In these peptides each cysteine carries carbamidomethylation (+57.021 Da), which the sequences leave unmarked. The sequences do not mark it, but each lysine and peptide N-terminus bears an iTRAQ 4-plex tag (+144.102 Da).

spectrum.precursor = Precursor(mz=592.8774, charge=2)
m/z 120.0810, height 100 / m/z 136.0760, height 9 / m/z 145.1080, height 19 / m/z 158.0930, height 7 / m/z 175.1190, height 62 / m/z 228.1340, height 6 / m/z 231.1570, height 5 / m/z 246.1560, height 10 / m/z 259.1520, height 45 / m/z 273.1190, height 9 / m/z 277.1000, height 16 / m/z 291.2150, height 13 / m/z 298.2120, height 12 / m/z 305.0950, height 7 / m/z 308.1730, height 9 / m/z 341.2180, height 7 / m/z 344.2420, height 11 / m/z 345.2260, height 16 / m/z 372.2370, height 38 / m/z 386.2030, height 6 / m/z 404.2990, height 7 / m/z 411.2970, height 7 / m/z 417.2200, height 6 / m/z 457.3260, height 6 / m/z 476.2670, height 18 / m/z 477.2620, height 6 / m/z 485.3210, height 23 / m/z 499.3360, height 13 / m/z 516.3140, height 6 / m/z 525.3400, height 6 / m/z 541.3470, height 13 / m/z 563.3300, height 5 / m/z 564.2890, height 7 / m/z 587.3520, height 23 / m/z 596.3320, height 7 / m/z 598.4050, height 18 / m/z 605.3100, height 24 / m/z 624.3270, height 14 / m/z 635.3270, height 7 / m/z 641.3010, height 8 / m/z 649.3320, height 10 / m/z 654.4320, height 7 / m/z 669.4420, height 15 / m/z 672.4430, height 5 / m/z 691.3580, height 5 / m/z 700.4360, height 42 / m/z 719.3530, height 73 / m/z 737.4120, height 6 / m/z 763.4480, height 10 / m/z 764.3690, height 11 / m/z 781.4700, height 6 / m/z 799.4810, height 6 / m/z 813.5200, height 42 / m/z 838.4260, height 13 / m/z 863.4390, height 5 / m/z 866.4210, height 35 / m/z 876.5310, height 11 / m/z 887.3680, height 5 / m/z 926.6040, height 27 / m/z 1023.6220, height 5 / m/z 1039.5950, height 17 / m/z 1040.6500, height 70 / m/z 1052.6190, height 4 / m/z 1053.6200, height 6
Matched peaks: 175.1190 [y1 +R]; 516.3140 [y4 +LID]; 587.3520 [y5 +A]; 700.4360 [y6 +I]; 813.5200 [y7 +I]; 926.6040 [y8 +I]; 259.1520 [b1 +N]; 372.2370 [b2 +I]; 485.3210 [b3 +I]; 598.4050 [b4 +I]; 669.4420 [b5 +A]; 158.0930 [y1-NH3]; 273.1190 [y2-NH3]; 386.2030 [y3-NH3]; 231.1570 [a1]; 344.2420 [a2]; 457.3260 [a3]; 298.2120 [int(IIA)]; 411.2970 [int(IIIA)]; 145.1080 [intact tag]
Proposed peptide: NIIIALIDR
Assignment confidence: 99%
Mods: only the fixed ones
Mass error: -0.7 ppm
Explained intensity: 40%
Backbone bonds with an ion: 6 of 8
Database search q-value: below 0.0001
Protein: Vacuolar protein sorting-associated protein 35 (Vps35, Q9EQH3)

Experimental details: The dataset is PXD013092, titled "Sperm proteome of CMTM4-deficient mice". Sample organism: Mus musculus. Conditions of this sample: material: sperm; itraq mix: Cmtm4 knockout and wild type. Protease used: trypsin. Data acquired on Q Exactive.